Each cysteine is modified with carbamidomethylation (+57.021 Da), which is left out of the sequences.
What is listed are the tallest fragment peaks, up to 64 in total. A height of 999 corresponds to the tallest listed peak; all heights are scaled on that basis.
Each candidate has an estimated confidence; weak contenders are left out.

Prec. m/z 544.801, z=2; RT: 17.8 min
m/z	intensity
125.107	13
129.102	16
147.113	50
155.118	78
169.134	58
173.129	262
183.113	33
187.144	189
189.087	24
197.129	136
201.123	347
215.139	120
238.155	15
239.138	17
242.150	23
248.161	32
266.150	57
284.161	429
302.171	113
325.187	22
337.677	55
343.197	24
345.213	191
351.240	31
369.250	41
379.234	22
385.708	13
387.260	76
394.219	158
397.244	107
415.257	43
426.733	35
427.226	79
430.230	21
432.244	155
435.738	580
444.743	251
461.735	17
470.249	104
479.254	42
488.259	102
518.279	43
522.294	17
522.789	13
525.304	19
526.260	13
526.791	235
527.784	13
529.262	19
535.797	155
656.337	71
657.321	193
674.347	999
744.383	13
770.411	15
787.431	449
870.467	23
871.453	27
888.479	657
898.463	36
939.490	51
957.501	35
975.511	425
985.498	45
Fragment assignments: 147.11 [y1] | 248.16 [y2] | 345.21 [y3] | 432.24 [y4] | 674.35 [y6] | 337.68 [y6²⁺] | 787.43 [y7] | 394.22 [y7²⁺] | 888.48 [y8] | 444.74 [y8²⁺] | 975.51 [y9] | 488.26 [y9²⁺] | 201.12 [b2] | 302.17 [b3] | 415.26 [b4] | 744.38 [b7] | 129.10 [y1-H2O] | 529.26 [y5-NH3] | 656.34 [y6-H2O] | 657.32 [y6-NH3] | 770.41 [y7-NH3] | 385.71 [y7-NH3²⁺] | 870.47 [y8-H2O] | 871.45 [y8-NH3] | 435.74 [y8-H2O²⁺] | 957.50 [y9-H2O] | 479.25 [y9-H2O²⁺] | 183.11 [b2-H2O] | 284.16 [b3-H2O] | 397.24 [b4-H2O] | 525.30 [b5-H2O] | 173.13 [a2] | 387.26 [a4] | 535.80 [p-H2O²⁺] | 187.14 [internal-TI-CO] | 189.09 [internal-ST] | 197.13 [internal-TI-H2O] | 215.14 [internal-TI] | 242.15 [internal-IQ] | 325.19 [internal-TIQ-H2O] | 343.20 [internal-TIQ] | 430.23 [internal-STIQ]
Peptide call: LSTIQNSPTK (99%)
Elemental formula: C46H81N13O17; Theoretical neutral mass: 1087.5873 Da; Backbone bonds with an ion: 8 of 9

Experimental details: Fragmentation by HCD. Sample: chemically synthesised peptides.